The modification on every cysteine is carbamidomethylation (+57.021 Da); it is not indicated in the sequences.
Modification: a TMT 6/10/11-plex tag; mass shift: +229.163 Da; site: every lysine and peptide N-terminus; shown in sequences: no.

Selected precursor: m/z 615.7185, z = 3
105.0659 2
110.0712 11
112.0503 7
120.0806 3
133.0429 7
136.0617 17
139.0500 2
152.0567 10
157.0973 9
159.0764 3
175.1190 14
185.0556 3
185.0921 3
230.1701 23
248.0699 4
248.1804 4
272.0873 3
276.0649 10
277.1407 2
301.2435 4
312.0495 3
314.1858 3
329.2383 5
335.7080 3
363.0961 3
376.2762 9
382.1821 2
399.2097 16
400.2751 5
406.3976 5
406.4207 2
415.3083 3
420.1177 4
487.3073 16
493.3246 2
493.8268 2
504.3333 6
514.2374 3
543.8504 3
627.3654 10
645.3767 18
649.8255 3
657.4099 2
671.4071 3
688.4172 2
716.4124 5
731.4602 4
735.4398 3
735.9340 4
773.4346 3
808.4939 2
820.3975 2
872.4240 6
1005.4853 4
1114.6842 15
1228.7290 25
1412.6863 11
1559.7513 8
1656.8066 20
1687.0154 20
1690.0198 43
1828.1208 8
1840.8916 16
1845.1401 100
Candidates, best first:
* GLKVEENIQK | 99%
Mods: only the fixed ones
Calculated monoisotopic mass: 1844.1340 Da
Precursor error: -0.2 ppm
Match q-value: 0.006
Precursor neutral mass: 1844.134 Da
Residues whose order the peaks leave open: G1-L2, K3-E5
What each peak is:
cleaved tag	230.1701
y1	376.2762
b2	400.2751
y2-NH3	487.3073
b5++	493.3246
b5++ 13C	493.8268
y2	504.3333
b8++	671.4071
y4	731.4602
b9++	735.4398
b6	1114.6842
b7	1228.7290
p	1845.1401

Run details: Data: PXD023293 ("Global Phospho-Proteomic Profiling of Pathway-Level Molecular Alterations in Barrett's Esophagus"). Sample organism: Homo sapiens. Experimental condition: material: esophageal biopsy; multiplexed: Barrett's esophagus, paired adjacent normal and non-Barrett's control biopsies. Proteolysis: trypsin. The experiment used Q Exactive HF-X as its mass spectrometer. Fragment peaks have been charge-reduced to 1+ wherever their charge could be determined.